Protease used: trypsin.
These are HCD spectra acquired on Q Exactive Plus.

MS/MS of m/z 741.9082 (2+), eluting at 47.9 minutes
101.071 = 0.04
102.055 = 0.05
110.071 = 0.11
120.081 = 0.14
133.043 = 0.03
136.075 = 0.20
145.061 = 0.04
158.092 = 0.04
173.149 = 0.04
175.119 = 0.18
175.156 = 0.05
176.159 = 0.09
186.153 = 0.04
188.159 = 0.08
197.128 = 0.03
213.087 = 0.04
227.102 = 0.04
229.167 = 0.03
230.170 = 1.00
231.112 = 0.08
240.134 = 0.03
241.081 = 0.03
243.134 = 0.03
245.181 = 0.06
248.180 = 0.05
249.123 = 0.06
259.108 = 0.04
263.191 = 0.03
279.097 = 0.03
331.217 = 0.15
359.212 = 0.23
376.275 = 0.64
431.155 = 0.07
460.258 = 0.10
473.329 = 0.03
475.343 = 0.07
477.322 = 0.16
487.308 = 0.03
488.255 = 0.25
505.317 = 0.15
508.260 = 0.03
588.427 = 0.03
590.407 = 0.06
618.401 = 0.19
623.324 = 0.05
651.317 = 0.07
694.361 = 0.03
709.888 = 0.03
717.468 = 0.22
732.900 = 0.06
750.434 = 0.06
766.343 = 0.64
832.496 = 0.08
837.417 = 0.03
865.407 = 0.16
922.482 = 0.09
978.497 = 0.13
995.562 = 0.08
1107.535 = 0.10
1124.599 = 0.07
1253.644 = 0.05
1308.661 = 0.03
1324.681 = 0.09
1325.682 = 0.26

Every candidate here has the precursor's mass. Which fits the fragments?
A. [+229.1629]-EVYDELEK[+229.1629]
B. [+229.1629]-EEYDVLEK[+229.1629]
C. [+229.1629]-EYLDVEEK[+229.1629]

Final answer: B, [+229.1629]-EEYDVLEK[+229.1629]. Matches among the b and y ions: 8 for A, 14 for B and 6 for C.

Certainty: 0.99
Peaks accounted for: [(102.055, "imm(E)"), (136.075, "imm(Y)"), (230.170, "whole tag"), (243.134, "internal LE"), (279.097, "internal YD"), (331.217, "a1"), (359.212, "b1"), (376.275, "y1"), (460.258, "a2"), (487.308, "y2-H2O"), (488.255, "b2"), (505.317, "y2"), (618.401, "y3"), (623.324, "a3"), (651.317, "b3"), (717.468, "y4"), (732.900, "parent-H2O++"), (766.343, "b4"), (832.496, "y5"), (837.417, "a5"), (865.407, "b5"), (978.497, "b6"), (995.562, "y6"), (1107.535, "b7"), (1124.599, "y7")]